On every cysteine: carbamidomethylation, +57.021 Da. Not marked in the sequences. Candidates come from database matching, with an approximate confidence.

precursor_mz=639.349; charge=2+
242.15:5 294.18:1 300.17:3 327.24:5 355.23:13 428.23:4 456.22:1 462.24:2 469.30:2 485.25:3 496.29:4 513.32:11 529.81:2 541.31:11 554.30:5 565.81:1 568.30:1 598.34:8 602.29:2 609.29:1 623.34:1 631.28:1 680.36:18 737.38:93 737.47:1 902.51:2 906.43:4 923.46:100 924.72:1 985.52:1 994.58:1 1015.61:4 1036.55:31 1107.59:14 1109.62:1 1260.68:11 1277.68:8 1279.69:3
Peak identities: b3 242.15; y2 294.18; internal-LW 300.17; a4 327.24; b4 355.23; y7^2+ 462.24; a5 513.32; b5 541.31; y9^2+ 554.30; b6 598.34; y4 623.34; y5 680.36; y6 737.38; y7-NH3 906.43; y7 923.46; y8 1036.55; y9 1107.59
Suggested sequence: GIALWGGDK[+86.0368]FK
Confidence in the match: 0.90
Formula: C61H92N14O16 | Theoretical neutral mass: 1276.6816 Da | Share of listed intensity explained: 85% | Cleavages seen: 7 of 10 | Protein: Eukaryotic translation initiation factor 3 subunit B (Eif3b, Q8JZQ9) | Protein's organism: Mus musculus | Residues whose order the peaks leave open: G1-I2, D8-K9, F10-K11

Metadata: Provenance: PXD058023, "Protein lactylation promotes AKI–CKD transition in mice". Sample from Mus musculus. Conditions of this sample: material: kidney. Protease for the digest: trypsin. Run on timsTOF Pro. The software merged each recognised isotope cluster into one peak at charge 1.